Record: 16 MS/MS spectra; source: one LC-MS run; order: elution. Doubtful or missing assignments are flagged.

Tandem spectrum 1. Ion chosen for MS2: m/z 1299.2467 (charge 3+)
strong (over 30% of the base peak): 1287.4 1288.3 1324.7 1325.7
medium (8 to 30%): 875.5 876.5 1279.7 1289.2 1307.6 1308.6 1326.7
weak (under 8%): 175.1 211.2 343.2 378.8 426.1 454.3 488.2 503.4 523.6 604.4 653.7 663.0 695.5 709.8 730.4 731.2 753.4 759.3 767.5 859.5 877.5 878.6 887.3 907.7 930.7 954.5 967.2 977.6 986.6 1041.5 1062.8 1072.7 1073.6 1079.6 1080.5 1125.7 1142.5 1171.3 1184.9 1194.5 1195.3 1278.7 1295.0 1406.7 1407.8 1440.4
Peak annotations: nothing assigned
Rank 1: no peptide assigned

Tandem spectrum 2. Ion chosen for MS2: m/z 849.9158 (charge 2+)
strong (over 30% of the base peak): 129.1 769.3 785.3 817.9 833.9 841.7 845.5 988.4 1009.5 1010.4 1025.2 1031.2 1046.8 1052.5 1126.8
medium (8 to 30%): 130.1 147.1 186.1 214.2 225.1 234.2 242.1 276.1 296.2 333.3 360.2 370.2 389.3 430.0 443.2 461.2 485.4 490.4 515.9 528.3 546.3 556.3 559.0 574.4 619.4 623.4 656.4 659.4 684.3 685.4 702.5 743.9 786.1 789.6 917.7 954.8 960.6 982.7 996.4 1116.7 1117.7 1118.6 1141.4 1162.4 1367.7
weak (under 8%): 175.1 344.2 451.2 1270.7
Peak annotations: nothing assigned
Rank 1: no peptide assigned

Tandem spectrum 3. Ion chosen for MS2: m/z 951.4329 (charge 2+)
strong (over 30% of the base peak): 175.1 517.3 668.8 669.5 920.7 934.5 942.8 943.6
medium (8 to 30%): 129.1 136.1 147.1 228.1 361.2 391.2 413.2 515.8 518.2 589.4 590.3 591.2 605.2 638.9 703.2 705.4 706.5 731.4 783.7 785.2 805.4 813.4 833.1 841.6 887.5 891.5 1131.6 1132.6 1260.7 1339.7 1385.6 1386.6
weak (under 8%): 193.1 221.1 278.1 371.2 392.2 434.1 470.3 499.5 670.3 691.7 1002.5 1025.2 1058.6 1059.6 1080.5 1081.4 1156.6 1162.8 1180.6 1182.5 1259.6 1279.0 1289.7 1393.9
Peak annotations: nothing assigned
Rank 1: unknown

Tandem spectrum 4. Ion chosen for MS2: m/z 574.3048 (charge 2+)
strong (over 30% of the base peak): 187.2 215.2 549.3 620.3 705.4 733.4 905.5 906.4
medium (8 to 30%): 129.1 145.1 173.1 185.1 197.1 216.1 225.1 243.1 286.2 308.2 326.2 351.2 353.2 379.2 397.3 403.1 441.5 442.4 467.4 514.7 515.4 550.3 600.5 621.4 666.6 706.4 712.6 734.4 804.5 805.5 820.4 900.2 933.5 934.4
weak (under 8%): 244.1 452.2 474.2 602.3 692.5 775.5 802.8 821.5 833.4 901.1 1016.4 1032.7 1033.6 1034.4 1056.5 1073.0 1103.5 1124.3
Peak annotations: y1-H2O (129.1) | a2 (187.2) | b2-H2O (197.1) | b2 (215.2) | b4-H2O (397.3) | y8^2 (467.4) | y4 (474.2) | y5 (602.3) | y6 (733.4) | y6 M+1 (734.4) | y7 (820.4) | y7 M+1 (821.5) | y8 (933.5)
Rank 1: LTLSMKPDDK [strong]
Intensity explained: 31% | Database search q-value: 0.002 | Organism: Mus musculus | Order taken from the database: L1-T2, P7-K10

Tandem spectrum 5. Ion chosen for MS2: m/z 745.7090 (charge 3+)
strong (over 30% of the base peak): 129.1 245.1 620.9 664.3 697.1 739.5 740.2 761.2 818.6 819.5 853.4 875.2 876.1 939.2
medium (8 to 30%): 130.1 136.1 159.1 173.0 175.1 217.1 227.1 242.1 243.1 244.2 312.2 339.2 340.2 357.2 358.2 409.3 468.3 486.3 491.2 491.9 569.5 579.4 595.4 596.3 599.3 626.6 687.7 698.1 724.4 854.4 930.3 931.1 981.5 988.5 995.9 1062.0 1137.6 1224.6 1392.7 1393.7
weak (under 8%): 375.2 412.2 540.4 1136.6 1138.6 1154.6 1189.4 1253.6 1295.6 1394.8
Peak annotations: immonium Y (136.1) | immonium W (159.1) | y1 (175.1) | a2 (217.1) | b2-H2O (227.1) | b2 (245.1) | b3-H2O (340.2) | b3 (358.2) | y3 (409.3) | b4-H2O (468.3) | b4 (486.3) | y7^2 (491.2) | y9^2 (569.5) | y4 (595.4) | y4 M+1 (596.3) | b5 (599.3) | y16^3 (626.6) | y17^3 (664.3) | y12^2 (697.1) | y5 (724.4) | p-H2O^3 (739.5) | y13^2 (761.2) | y14^2 (818.6) | y6 (853.4) | y6 M+1 (854.4) | y15^2 (875.2) | y16^2 (939.2) | y7 (981.5) | y17^2 (995.9) | b11-H2O (1136.6) | y9 (1137.6) | y9 M+1 (1138.6) | b11 (1154.6) | y10 (1224.6) | b12 (1253.6) | y11 (1295.6) | y12 (1392.7) | y12 M+1 (1393.7)
Rank 1: EDLQLDKPASGVKEEWYAR via the M+1 peak [strong]
Intensity explained: 66% | Order taken from the database: E1-D2, Y17-A18

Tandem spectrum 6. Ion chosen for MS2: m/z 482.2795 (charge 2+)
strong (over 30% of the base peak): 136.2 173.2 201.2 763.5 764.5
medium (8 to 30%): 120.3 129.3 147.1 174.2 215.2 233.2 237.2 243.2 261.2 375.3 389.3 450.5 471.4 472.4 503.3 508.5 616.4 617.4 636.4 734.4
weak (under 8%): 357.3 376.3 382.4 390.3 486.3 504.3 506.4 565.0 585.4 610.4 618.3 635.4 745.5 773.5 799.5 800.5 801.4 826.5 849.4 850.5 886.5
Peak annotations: immonium F (120.3) | y1 (147.1) | a2 (173.2) | b2 (201.2) | y4-H2O^2 (243.2) | y3-H2O (357.3) | y3 (375.3) | y6^2 (382.4) | y4-NH3 (486.3) | y4 (503.3) | y4 M+1 (504.3) | y5 (616.4) | y5 M+1 (617.4) | y6-H2O (745.5) | y6 (763.5) | y6 M+1 (764.5) | b7-H2O (799.5)
Rank 1: SLFLQVEK [strong]
Intensity explained: 58% | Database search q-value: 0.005 | Organism: Mus musculus | Order taken from the database: S1-L2, V6-E7

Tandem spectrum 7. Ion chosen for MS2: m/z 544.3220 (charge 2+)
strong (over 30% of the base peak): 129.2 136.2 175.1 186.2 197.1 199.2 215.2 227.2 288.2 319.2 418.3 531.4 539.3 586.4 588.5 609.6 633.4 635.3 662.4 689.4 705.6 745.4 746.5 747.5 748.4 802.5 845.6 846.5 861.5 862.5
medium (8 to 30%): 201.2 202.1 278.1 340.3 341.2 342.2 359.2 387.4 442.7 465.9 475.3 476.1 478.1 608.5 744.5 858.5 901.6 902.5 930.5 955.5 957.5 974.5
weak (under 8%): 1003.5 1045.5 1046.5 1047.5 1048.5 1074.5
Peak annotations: nothing assigned
Rank 1: not identified

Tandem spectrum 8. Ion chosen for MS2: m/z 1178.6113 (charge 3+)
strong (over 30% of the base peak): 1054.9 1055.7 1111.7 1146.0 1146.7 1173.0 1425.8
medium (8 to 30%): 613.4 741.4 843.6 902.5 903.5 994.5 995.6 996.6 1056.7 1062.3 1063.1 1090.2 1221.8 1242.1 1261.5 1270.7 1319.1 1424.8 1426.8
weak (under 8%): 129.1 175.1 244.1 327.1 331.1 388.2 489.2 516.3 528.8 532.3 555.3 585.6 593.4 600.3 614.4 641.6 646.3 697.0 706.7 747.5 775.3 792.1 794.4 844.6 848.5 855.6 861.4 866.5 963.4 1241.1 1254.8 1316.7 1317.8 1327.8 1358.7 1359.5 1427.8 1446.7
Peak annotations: nothing assigned
Rank 1: unknown

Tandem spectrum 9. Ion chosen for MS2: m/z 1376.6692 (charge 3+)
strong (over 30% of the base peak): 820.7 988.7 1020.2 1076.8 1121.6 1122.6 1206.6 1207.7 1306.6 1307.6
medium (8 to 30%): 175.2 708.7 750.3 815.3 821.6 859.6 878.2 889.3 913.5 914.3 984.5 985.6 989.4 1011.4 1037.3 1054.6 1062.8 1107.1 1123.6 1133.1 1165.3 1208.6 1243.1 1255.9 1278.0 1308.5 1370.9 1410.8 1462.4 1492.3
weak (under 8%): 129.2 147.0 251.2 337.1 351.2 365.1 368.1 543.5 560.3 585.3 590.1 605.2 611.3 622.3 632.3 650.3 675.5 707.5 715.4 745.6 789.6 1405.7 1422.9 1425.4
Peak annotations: nothing assigned
Rank 1: no confident match

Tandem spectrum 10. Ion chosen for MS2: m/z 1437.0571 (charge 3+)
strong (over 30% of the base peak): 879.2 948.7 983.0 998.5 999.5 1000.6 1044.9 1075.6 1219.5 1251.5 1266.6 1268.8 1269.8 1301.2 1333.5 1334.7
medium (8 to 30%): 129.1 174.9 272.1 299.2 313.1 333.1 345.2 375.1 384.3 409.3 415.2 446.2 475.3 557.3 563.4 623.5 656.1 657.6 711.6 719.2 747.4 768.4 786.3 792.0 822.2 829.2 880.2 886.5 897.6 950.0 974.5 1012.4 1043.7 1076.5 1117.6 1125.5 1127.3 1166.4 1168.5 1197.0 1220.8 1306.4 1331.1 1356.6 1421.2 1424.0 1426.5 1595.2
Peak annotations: nothing assigned
Rank 1: none found

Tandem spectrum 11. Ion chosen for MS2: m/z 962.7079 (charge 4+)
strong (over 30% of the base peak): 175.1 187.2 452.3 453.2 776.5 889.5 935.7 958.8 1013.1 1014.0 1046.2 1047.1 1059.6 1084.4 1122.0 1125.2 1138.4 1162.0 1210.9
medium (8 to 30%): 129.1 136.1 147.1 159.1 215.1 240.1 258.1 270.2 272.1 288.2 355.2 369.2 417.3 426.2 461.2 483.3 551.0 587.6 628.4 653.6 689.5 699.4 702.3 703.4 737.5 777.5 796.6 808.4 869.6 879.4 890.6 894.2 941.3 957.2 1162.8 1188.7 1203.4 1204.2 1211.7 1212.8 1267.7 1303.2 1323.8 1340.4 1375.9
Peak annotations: y1-H2O (129.1) | immonium Y (136.1) | y1 (147.1) | y2-H2O (258.1) | b2 (270.2) | y4 (461.2) | y6 (689.5) | b12^2 (703.4) | y7 (776.5) | b14^2 (796.6) | y8 (889.5) | b16^2 (935.7) | y10 (1059.6) | b19^2 (1138.4) | y11 (1188.7)
Rank 1: LRYTEEGKDVDVSVYDFEEEQQEGLLSEVNAEK [strong]
Intensity explained: 23% | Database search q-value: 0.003 | Organism: Mus musculus | Order taken from the database: L1-R2, Y3-V12, S13-V14, Y15-D16, F17-E19, E20-Q22, G24-L25, E28-V29, N30-E32

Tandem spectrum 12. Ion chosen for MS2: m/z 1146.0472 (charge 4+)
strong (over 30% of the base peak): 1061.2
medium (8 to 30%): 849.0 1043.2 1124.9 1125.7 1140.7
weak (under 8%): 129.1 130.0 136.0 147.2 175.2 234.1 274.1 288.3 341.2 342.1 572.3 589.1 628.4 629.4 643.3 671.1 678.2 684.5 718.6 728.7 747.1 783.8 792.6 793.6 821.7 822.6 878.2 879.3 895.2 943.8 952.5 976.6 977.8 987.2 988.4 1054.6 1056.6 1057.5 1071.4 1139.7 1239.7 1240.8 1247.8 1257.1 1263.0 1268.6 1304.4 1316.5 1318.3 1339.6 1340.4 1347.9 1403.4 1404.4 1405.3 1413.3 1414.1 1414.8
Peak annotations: nothing assigned
Rank 1: unassigned

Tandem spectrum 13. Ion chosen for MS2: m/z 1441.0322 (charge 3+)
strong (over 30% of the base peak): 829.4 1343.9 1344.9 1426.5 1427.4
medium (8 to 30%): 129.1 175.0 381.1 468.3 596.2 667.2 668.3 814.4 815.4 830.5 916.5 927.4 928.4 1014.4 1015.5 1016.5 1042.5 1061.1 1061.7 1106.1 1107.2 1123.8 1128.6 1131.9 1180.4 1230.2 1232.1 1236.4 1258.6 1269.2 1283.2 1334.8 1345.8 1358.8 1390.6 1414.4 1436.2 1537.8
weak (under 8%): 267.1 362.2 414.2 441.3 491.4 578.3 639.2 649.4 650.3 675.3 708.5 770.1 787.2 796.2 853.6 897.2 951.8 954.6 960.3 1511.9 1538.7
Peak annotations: nothing assigned
Rank 1: no confident match

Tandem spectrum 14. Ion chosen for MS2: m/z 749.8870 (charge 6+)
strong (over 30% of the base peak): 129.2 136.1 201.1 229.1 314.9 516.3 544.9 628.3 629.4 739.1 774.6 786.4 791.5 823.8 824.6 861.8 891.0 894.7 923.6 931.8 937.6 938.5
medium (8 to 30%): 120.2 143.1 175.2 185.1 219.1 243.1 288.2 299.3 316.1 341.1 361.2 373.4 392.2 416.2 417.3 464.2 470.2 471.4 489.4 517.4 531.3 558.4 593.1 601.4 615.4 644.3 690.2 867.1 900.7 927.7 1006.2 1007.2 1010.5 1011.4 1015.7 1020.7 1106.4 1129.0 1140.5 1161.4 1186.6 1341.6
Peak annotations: nothing assigned
Rank 1: no confident match

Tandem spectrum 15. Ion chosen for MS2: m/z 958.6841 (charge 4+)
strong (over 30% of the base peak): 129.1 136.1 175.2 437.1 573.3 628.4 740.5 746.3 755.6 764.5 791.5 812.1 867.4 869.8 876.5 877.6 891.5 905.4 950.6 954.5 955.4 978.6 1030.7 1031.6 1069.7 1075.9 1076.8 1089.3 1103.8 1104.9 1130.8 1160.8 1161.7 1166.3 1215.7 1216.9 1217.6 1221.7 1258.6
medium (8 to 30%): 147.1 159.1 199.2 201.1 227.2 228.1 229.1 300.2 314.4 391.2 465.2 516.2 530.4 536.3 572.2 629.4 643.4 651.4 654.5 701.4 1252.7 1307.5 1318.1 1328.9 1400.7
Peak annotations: nothing assigned
Rank 1: no confident match

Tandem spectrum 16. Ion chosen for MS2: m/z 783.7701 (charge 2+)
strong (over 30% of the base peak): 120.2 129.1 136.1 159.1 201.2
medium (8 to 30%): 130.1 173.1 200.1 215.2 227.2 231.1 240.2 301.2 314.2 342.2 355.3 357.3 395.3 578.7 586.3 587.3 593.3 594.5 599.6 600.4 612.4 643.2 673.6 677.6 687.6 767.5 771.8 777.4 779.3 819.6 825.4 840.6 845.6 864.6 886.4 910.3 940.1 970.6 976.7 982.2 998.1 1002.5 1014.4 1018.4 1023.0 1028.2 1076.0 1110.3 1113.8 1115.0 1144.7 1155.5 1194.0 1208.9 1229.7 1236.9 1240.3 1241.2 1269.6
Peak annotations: nothing assigned
Rank 1: none found

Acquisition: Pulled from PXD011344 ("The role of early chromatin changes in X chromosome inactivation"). Sample source (organism): Mus musculus. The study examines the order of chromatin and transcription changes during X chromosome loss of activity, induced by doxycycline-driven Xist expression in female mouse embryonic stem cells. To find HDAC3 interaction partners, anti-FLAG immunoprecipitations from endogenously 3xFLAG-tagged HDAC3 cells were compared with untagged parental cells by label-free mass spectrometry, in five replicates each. Sample conditions: strain: TX1072 female embryonic stem cell line or derived clone; material: embryonic stem cell nuclear extract; extract: anti-FLAG immunoprecipitation, on-bead digest. The digest was prepared with trypsin. Instrument: Orbitrap Fusion, HCD. Fragments were measured at unit resolution, so match them within 0.5 m/z.